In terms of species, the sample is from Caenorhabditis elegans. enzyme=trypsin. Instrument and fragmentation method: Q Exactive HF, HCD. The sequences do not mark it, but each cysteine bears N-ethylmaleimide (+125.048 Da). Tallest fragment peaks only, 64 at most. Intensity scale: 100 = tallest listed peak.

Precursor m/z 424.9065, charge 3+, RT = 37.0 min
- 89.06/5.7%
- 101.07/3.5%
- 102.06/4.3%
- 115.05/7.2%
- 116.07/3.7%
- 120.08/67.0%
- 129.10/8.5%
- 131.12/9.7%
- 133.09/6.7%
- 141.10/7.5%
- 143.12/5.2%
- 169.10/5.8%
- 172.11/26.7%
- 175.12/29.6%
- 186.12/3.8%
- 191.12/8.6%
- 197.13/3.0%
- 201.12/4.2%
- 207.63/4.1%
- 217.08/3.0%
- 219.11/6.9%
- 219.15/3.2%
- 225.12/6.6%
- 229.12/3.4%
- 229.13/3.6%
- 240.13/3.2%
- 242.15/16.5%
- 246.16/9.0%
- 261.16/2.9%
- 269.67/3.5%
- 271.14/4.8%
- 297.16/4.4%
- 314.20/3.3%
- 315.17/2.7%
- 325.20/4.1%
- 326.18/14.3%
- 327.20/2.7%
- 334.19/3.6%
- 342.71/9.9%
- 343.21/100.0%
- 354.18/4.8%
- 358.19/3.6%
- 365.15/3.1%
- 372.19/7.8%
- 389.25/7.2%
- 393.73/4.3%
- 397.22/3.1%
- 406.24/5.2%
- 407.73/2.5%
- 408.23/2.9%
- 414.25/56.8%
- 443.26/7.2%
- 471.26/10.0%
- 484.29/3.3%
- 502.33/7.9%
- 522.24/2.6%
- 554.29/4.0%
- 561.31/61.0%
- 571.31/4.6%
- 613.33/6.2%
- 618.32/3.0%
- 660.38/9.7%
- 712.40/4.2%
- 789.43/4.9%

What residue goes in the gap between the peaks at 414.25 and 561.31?
Here the gap is 147.06, a match for phenylalanine (F) with its residue mass of 147.07.

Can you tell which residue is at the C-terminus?
R (arginine).

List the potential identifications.
IQK[GG]EVFAPAR
Assignment confidence: secure

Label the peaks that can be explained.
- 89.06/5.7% [?]
- 101.07/3.5% [imm. Q]
- 102.06/4.3% [imm. E]
- 115.05/7.2% [?]
- 116.07/3.7% [?]
- 120.08/67.0% [imm. F]
- 129.10/8.5% [?]
- 131.12/9.7% [?]
- 133.09/6.7% [?]
- 141.10/7.5% [AP-CO internal]
- 143.12/5.2% [?]
- 169.10/5.8% [AP internal]
- 172.11/26.7% [y3++]
- 175.12/29.6% [y1]
- 186.12/3.8% [?]
- 191.12/8.6% [FA-CO internal]
- 197.13/3.0% [?]
- 201.12/4.2% [EV-CO internal]
- 207.63/4.1% [y4++]
- 217.08/3.0% [?]
- 219.11/6.9% [FA internal]
- 219.15/3.2% [?]
- 225.12/6.6% [b2-NH3]
- 229.12/3.4% [EV internal]
- 229.13/3.6% [y2-NH3]
- 240.13/3.2% [APA internal]
- 242.15/16.5% [b2]
- 246.16/9.0% [y2]
- 261.16/2.9% [?]
- 269.67/3.5% [?]
- 271.14/4.8% [?]
- 297.16/4.4% [?]
- 314.20/3.3% [?]
- 315.17/2.7% [?]
- 325.20/4.1% [y3-H2O]
- 326.18/14.3% [y3-NH3]
- 327.20/2.7% [?]
- 334.19/3.6% [?]
- 342.71/9.9% [?]
- 343.21/100.0% [y3]
- 354.18/4.8% [K[GG]E-H2O internal]
- 358.19/3.6% [?]
- 365.15/3.1% [?]
- 372.19/7.8% [K[GG]E internal]
- 389.25/7.2% [?]
- 393.73/4.3% [?]
- 397.22/3.1% [y4-NH3]
- 406.24/5.2% [?]
- 407.73/2.5% [?]
- 408.23/2.9% [?]
- 414.25/56.8% [y4]
- 443.26/7.2% [?]
- 471.26/10.0% [K[GG]EV internal]
- 484.29/3.3% [b3]
- 502.33/7.9% [?]
- 522.24/2.6% [?]
- 554.29/4.0% [?]
- 561.31/61.0% [y5]
- 571.31/4.6% [y9-H2O++]
- 613.33/6.2% [b4]
- 618.32/3.0% [K[GG]EVF internal]
- 660.38/9.7% [y6]
- 712.40/4.2% [b5]
- 789.43/4.9% [y7]

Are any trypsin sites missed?
No missed cleavages.